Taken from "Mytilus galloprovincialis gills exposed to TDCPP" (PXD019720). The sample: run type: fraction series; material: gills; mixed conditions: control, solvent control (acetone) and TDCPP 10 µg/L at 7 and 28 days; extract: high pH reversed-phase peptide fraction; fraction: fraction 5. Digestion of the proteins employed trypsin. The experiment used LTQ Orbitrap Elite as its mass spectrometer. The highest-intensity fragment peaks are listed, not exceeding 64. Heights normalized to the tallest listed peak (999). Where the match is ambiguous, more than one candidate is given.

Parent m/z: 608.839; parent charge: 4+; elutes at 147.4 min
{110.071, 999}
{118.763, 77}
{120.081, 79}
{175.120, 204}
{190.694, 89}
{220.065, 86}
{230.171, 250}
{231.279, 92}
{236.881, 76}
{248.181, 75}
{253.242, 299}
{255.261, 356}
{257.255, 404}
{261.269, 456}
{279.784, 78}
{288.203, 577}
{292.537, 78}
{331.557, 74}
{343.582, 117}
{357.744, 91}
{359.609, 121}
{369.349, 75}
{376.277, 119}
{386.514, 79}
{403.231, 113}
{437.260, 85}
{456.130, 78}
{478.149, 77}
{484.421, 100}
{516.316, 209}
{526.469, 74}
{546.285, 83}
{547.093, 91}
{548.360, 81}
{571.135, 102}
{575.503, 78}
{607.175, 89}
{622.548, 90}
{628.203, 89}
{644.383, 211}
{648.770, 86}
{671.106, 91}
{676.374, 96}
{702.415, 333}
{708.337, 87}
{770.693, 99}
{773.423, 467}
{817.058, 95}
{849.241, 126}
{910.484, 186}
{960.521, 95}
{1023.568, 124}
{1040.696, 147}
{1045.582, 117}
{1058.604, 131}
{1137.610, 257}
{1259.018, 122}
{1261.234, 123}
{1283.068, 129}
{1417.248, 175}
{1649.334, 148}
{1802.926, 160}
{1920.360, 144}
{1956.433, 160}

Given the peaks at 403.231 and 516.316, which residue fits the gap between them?
With a residue mass of 113.084, leucine or isoleucine (L/I) matches the gap of 113.085.

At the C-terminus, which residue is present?
Arginine, i.e. R.

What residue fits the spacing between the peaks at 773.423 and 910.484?
A difference of 137.061 is observed; it matches histidine (H), residue mass 137.059.

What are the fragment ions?
mz,ion
175.120,y1 +R
288.203,y2 +I
403.231,y3 +D
516.316,y4 +L
702.415,y6 +SV
1045.582,y9 +ETL
644.383,b4
773.423,b5 +E
910.484,b6 +H
1023.568,b7 +L
1137.610,b8 +N
110.071,immonium H
230.171,intact tag

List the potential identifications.
(tmt)-ELTAEHLNHLETLSVLDIR (confidence 99%)

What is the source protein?
Disease resistance R13L4/SHOC-2-like LRR domain-containing protein (MGAL_10B024349, A0A8B6CF87), residues 277 to 295.

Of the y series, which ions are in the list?
y1, y2, y3, y4, y6 and y9.